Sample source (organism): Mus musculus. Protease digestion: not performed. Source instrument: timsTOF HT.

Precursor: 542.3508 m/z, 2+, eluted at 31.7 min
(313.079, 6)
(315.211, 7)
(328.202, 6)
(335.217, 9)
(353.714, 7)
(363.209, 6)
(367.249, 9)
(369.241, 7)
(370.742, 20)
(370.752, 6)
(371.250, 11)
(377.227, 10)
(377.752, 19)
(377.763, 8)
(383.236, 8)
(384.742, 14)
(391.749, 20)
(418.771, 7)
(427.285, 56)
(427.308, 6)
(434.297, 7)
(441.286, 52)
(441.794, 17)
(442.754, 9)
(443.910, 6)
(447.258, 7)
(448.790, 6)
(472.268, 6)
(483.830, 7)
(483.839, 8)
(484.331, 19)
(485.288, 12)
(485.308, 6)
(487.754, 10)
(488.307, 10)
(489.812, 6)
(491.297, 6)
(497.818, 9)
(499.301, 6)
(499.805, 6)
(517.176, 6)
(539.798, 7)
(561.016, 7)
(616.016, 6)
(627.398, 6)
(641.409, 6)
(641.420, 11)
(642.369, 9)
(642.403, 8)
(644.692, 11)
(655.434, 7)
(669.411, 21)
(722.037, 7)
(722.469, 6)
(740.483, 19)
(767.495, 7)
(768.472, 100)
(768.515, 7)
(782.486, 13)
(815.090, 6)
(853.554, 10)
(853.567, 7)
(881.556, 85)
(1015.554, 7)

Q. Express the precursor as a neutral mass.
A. Mass (neutral) 1082.687 Da, computed as (m/z − 1.00728) × 2.

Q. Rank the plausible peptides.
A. (+42.01)-ASKRALVILA (0.95)

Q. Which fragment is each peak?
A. b7 = 768.47 | b8 = 881.56 | b8^2 = 441.29 | b6 = 669.41 | a7 = 740.48 | b7^2 = 384.74 | b4 = 485.29 | b9^2 = 497.82 | a8 = 853.57 | a6 = 641.41

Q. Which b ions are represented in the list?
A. b4, b6, b7, b8 and b9.

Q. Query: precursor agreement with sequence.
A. Against the calculated m/z of 542.3479, the error is +5.4 ppm.